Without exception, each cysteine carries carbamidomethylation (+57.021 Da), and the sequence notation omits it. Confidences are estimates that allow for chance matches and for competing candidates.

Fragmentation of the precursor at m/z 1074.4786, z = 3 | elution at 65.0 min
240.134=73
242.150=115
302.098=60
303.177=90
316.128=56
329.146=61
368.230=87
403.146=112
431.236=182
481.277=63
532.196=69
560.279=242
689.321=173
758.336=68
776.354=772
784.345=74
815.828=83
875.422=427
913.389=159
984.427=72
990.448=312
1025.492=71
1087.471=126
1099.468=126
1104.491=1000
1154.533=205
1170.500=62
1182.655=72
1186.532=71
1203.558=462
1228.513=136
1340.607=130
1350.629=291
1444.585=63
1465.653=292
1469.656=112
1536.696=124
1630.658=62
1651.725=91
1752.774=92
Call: VAAPAAKGEDDEWETDADFVNDVSEEQQR
Conf.: 0.99
Elemental formula: C135H201N37O55; Theoretical neutral mass: 3220.4069 Da; Error: +2.2 ppm; Matched intensity: 86%; Backbone bonds with an ion: 19 of 28; Protein's organism: Dreissena polymorpha; Observed mass: 3220.414 Da; Residues the ladder does not order: V1-A3, P4-A6, K7-D11, Q28-R29
Assignments: 240.134 [AAP internal] | 242.150 [b3] | 302.098 [GED internal] | 303.177 [y2] | 316.128 [EW internal] | 329.146 [VND internal] | 368.230 [PAAK internal] | 403.146 [TDAD internal] | 431.236 [y3] | 481.277 [b6] | 560.279 [y4] | 689.321 [y5] | 758.336 [y6-H2O] | 776.354 [y6] | 875.422 [y7] | 990.448 [y8] | 1025.492 [b11] | 1087.471 [y9-NH3] | 1104.491 [y9] | 1154.533 [b12] | 1186.532 [y10-NH3] | 1203.558 [y10] | 1340.607 [b13] | 1350.629 [y11] | 1465.653 [y12] | 1469.656 [b14] | 1536.696 [y13] | 1651.725 [y14] | 1752.774 [y15]

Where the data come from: The sample was prepared from Dreissena polymorpha. Peptides were produced with trypsin as the protease. Run on Q Exactive.